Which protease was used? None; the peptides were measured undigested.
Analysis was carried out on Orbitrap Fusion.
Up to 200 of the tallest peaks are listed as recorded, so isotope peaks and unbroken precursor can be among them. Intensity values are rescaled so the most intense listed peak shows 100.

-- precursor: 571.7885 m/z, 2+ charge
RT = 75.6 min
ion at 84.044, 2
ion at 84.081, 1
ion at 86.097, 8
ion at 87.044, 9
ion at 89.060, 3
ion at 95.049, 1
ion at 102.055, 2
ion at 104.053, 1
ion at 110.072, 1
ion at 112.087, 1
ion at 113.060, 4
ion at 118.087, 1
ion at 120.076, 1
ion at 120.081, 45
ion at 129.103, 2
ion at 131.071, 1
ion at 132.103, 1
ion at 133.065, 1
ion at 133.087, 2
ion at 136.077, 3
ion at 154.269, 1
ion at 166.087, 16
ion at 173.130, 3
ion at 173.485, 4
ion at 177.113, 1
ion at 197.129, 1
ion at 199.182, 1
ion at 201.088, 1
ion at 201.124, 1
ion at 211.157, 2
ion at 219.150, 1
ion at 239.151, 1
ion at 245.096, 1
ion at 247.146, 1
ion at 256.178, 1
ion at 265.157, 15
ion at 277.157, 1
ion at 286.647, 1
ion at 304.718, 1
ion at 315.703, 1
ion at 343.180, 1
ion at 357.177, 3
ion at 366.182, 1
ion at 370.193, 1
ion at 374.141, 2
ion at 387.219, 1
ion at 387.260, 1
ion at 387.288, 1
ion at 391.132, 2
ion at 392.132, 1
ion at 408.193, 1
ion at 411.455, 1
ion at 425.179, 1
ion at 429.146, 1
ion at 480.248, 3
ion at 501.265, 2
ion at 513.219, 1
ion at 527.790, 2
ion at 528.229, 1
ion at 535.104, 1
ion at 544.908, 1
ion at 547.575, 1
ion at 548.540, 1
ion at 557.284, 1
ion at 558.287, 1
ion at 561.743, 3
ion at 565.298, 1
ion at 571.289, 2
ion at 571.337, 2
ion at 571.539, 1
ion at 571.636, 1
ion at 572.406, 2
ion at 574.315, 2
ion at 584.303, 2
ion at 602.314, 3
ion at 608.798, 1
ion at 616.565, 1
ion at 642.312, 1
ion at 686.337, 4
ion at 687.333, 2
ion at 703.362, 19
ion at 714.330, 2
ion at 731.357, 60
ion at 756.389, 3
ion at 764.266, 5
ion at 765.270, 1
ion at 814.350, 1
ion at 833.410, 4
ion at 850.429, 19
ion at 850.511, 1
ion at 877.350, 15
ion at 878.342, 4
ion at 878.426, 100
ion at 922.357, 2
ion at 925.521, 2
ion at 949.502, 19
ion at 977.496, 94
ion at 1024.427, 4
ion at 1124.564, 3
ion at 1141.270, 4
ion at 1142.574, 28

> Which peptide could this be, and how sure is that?
RVMGGTEFVF
Chance of being right: 99%

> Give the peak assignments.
[(166.09, "y1"), (265.16, "y2"), (256.18, "b2"), (387.22, "b3"), (501.27, "b5"), (602.31, "b6"), (731.36, "b7"), (366.18, "b7(2+)"), (878.43, "b8"), (977.50, "b9"), (247.15, "y2-18"), (239.15, "b2-17"), (370.19, "b3-17"), (584.30, "b6-18"), (714.33, "b7-17"), (357.18, "b7-18(2+)"), (480.25, "b9-18(2+)"), (574.32, "a6"), (703.36, "a7"), (850.43, "a8"), (949.50, "a9"), (1142.57, "prec"), (84.04, "imm E-18"), (102.06, "imm E"), (104.05, "imm M"), (112.09, "imm R-17"), (120.08, "imm F")]